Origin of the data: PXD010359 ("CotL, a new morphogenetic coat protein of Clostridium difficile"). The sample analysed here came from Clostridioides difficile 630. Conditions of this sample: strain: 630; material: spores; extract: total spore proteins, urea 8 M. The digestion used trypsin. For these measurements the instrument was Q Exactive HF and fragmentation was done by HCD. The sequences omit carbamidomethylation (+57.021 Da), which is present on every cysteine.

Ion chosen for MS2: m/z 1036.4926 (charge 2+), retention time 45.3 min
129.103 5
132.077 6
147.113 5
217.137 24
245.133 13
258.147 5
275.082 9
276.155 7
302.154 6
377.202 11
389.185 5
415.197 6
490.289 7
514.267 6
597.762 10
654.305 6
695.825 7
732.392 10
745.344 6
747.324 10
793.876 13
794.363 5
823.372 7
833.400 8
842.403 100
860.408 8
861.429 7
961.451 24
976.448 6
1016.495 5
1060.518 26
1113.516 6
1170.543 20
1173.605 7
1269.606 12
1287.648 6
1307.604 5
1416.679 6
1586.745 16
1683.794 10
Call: MIGSPPGYVGHDEGGQLTEK - very high, 99%
Molecular formula: C89H138N24O31S
Matched intensity: 68%
Cleavages seen: 15 of 19
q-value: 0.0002
Source protein: Class III stress response-related ATPase, AAA+ superfamily (clpC, Q18CA9)
Protein positions: 591-610
Protein's organism: Clostridioides difficile
Neutral mass: 2070.971 Da
Residues whose order the peaks leave open: M1-I2, G7-Y8, G14-Q16
Interpreted peaks:
  147.11 y1
  276.16 y2
  377.20 y3
  490.29 y4
  732.39 y7
  861.43 y8
  976.45 y9
  1113.52 y10
  1170.54 y11
  1269.61 y12
  745.34 y14^2
  1586.75 y15
  793.88 y15^2
  1683.79 y16
  842.40 y16^2
  245.13 b2
  302.15 b3
  389.19 b4
  129.10 y1-H2O
  258.15 y2-H2O
  833.40 y16-H2O^2
  217.14 a2
  415.20 PPGY internal
  514.27 PPGYV internal